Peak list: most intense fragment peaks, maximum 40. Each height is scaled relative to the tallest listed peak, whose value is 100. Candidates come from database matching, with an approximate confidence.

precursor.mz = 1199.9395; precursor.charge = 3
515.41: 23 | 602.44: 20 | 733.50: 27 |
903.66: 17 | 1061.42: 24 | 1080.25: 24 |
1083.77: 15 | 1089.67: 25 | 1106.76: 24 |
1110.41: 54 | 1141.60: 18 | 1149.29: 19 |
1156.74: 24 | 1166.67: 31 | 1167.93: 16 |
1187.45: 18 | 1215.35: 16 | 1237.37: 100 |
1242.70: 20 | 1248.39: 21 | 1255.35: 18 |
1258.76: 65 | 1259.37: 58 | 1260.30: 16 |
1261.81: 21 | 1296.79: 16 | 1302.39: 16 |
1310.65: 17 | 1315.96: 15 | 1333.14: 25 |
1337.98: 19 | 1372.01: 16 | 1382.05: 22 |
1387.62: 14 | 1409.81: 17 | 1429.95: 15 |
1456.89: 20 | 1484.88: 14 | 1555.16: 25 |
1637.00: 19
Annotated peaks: y(5) 733.50, b(31)(2+) 1555.16, y(8) 1089.67, b(16) 1637.00, b(25)(2+) 1255.35, b(23)(2+) 1141.60, y(7) 903.66, b(13) 1409.81, b(12) 1310.65
Likeliest peptide: VNYGQSTDINAFVGAVSLTAADSNLWAVEGGNK(tmt), uncertain, 60%
Neutral mass: 3596.797 Da

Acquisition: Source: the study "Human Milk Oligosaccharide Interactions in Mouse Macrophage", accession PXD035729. The biological material was derived from Mus musculus. Recorded for this sample: strain: RAW 264.7; material: macrophage cells; extract: streptavidin enrichment of probe-crosslinked proteins. The digestion used trypsin. Fragmentation mode: CID. Expect fragment mass errors of up to 0.5 m/z.